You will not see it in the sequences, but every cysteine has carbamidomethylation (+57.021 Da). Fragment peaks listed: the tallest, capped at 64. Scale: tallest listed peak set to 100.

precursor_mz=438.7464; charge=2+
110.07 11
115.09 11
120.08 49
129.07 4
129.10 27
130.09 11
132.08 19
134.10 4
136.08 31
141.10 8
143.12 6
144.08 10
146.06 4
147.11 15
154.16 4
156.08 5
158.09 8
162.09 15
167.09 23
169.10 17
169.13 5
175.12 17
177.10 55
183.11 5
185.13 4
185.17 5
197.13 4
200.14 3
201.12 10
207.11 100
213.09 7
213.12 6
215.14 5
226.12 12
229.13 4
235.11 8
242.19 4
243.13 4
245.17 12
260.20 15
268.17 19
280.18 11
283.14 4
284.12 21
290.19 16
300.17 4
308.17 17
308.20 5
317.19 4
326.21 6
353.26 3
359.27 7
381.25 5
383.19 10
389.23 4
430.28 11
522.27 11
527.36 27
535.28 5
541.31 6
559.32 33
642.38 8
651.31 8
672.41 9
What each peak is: 147.11 (y1 +K) | 260.20 (y2 +L) | 359.27 (y3 +V) | 527.36 (y5 +PA) | 642.38 (y6 +D) | 235.11 (b2 +SF) | 129.10 (y1-H2O) | 130.09 (y1-NH3) | 242.19 (y2-H2O) | 207.11 (a2) | 268.17 (internal-PAV) | 284.12 (internal-DPA) | 381.25 (internal-PAVL) | 383.19 (internal-DPAV) | 120.08 (imm(F))
Best match: SFDPAVLK
Confidence: 0.99
Close rivals: none in contention
Mods: none
Chemical formula: C41H65N9O12
Theoretical neutral mass: 875.4753 Da
Precursor error: +3.4 ppm
Intensity explained: 40%
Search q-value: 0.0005
From protein: Alpha-ketoglutarate-dependent dioxygenase FTO (Fto, Q8BGW1)
Location: 355-362
Neutral mass: 875.478 Da
Residues the ladder does not order: S1-F2, P4-A5

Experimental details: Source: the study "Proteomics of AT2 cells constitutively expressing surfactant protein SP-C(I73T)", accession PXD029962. The material is from Mus musculus. The sample: strain: C57BL/6J; material: isolated lung alveolar type 2 cells; genotype: Sftpc I73T knock-in (I73T/CreERT). Enzyme: trypsin. Recorded with HCD fragmentation (instrument: Q Exactive HF).